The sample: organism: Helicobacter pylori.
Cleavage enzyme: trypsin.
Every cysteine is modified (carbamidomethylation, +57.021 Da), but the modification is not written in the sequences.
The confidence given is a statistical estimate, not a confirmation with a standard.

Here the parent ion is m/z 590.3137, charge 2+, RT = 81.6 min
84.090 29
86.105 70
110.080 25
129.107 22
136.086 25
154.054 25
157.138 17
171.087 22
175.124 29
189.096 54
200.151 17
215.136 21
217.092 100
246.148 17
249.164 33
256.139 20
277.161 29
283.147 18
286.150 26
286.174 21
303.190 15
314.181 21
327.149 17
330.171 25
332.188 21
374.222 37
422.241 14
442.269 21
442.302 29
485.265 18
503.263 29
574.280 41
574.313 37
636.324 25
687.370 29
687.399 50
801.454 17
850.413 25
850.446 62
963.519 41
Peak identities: {"y3-NH3": 286.150, "b3": 330.171, "y4": 374.222, "y5": 503.263, "y7": 687.370, "y8": 850.446, "y9": 963.519}
Ranking:
1. SEIYIAEAGAR (prob. 0.99)
PTMs: none
Elemental formula: C51H82N14O18
Explained intensity: 21%
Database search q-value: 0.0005
Measured neutral mass: 1178.613 Da
Order not fixed by the main ion series: S1-E2, I5-A6, A8-R11